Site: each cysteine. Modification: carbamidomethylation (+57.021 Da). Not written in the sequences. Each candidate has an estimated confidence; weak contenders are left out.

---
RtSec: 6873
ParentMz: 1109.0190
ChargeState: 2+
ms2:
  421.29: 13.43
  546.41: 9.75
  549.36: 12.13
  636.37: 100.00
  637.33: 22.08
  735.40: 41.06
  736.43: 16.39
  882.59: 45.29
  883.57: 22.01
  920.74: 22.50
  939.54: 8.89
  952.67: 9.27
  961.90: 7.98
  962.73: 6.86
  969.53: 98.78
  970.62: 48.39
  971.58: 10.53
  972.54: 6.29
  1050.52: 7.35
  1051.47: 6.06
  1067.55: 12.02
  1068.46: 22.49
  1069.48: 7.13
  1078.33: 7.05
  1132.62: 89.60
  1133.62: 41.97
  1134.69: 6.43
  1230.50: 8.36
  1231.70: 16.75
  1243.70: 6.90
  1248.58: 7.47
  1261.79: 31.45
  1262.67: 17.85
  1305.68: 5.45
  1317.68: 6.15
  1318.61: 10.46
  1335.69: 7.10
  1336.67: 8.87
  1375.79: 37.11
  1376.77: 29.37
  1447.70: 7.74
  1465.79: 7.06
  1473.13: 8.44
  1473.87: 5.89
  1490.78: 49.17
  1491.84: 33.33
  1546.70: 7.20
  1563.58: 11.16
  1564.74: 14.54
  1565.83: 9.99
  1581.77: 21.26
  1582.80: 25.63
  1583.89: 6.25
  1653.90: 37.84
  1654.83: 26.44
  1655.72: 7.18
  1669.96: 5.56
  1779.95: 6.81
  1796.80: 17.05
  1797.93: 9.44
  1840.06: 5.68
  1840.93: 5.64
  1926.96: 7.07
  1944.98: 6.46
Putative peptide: LYTWYDNEYSFVSQFVR (99%)
Mods: none; Intensity explained: 90%; Protein's organism: Mesomycoplasma hyopneumoniae; Observed mass: 2216.023 Da; Stretches of unproven order: L1-T3, F15-R17
Fragment matches:
  421.29 y3
  549.36 y4
  636.37 y5
  735.40 y6
  882.59 y7
  969.53 y8
  1132.62 y9
  1261.79 y10
  1375.79 y11
  1490.78 y12
  1653.90 y13
  1840.06 y14
  920.74 y14²⁺
  1248.58 b9
  1335.69 b10
  1581.77 b12
  1796.80 b14
  952.67 y8-NH3
  1243.70 y10-H2O
  1473.87 y12-NH3
  546.41 b4-H2O
  939.54 b7-NH3
  1067.55 b8-H2O
  1068.46 b8-NH3
  1230.50 b9-H2O
  1231.70 b9-NH3
  1317.68 b10-H2O
  1318.61 b10-NH3
  1465.79 b11-NH3
  1563.58 b12-H2O
  1564.74 b12-NH3
  1779.95 b14-NH3
  1926.96 b15-NH3
  637.33 y5 isotope
  736.43 y6 isotope
  883.57 y7 isotope
  970.62 y8 isotope
  1069.48 b8-NH3 isotope
  1133.62 y9 isotope
  1262.67 y10 isotope
  1376.77 y11 isotope
  1491.84 y12 isotope
  1565.83 b12-NH3 isotope
  1582.80 b12 isotope
  1654.83 y13 isotope
  1797.93 b14 isotope
  1840.93 y14 isotope

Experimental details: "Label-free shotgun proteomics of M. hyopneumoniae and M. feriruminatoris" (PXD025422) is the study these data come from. Organisms in this study: Mesomycoplasma hyopneumoniae 232 and Mycoplasma feriruminatoris. Recorded for this sample: strain: 232; material: cells; medium: Hayflick medium without glucose with 0.5% sodium pyruvate; time: 48 h growth. For digestion, trypsin was used. Instrument and fragmentation method: LTQ Orbitrap Velos, CID. Fragment masses are of low resolution, good to about 0.5 m/z.